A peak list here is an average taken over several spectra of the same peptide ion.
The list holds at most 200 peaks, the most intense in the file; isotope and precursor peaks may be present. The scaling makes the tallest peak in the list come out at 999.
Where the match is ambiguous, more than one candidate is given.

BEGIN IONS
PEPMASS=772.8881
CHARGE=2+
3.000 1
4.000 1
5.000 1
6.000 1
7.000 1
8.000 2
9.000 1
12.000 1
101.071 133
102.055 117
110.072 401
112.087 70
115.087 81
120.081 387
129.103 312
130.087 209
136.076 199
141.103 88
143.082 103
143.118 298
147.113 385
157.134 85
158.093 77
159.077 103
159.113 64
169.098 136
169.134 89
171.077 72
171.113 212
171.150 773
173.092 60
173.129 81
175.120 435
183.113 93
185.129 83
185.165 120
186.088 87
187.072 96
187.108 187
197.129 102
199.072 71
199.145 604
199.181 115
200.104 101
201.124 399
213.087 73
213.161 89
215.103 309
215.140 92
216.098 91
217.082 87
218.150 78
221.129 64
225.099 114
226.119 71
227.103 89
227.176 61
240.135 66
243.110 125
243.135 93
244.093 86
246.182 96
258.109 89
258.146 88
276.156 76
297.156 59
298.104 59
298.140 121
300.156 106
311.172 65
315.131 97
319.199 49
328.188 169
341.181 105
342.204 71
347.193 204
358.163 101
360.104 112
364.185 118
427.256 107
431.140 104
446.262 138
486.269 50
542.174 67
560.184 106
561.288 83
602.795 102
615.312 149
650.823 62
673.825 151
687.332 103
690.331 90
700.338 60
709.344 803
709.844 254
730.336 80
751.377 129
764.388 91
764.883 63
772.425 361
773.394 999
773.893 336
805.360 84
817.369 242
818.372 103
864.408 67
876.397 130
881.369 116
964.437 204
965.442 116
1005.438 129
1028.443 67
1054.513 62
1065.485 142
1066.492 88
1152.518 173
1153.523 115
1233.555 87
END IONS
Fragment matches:
102.055 → Imm-E
129.103 → y1-H2O
130.087 → y1-NH3
147.113 → y1
171.150 → a2
199.145 → b2
258.146 → y2-H2O
276.156 → y2
300.156 → int(VAE)
328.188 → int(VID)
342.204 → int(IDI)
347.193 → y3
358.163 → int(DIE)
360.104 → int(DED)
427.256 → b4
431.140 → int(ADED)
446.262 → y4
561.288 → y5
673.825 → y12++
690.331 → y6
805.360 → y7
876.397 → y8
1005.438 → y9
1233.555 → y11
Suggested sequence: VVIDIEADEDVAEK
Confidence: 0.99
Molecular formula: C66H109N15O27 | Calculated monoisotopic mass: 1543.7617 Da | Intensity explained: 26% | Cleavages seen: 12 of 13 | Source protein: D-3-phosphoglycerate dehydrogenase (serA, P0A9T0) | Protein positions: 379-392 | Organism: Escherichia coli | Order not shown by the fragments: none

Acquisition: Taxonomy: Escherichia coli. Acquired with HCD fragmentation.